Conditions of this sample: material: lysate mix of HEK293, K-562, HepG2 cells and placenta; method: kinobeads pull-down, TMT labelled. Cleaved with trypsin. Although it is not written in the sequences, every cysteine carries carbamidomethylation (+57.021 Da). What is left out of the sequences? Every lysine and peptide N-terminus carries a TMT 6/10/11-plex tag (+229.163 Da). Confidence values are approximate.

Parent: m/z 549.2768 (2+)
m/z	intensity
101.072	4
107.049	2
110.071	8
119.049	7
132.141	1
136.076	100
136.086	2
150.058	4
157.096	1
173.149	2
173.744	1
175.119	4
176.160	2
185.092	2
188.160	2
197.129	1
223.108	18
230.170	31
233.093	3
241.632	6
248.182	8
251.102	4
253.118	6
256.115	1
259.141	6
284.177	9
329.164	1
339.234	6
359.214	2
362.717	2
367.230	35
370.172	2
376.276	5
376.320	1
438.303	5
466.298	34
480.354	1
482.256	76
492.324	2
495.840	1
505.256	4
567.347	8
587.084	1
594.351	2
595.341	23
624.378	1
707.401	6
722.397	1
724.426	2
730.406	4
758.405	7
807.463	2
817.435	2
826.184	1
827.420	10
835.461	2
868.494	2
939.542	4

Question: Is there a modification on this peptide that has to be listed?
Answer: None to report.

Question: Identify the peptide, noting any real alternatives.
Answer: HDIYSYA (fairly high)

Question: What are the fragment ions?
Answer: 110.071 immonium H, 136.076 immonium Y, 223.108 YS-28 internal, 230.170 intact tag, 233.093 YS-18 internal, 251.102 YS internal, 253.118 y2, 339.234 a1, 367.230 b1, 482.256 b2, 567.347 a3, 595.341 b3, 730.406 a4, 758.405 b4, 827.420 b5-18

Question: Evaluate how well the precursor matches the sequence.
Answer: -0.2 ppm, based on a calculated m/z of 549.2769.

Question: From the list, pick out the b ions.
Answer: b1, b2, b3 and b4.

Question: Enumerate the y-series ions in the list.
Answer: y2.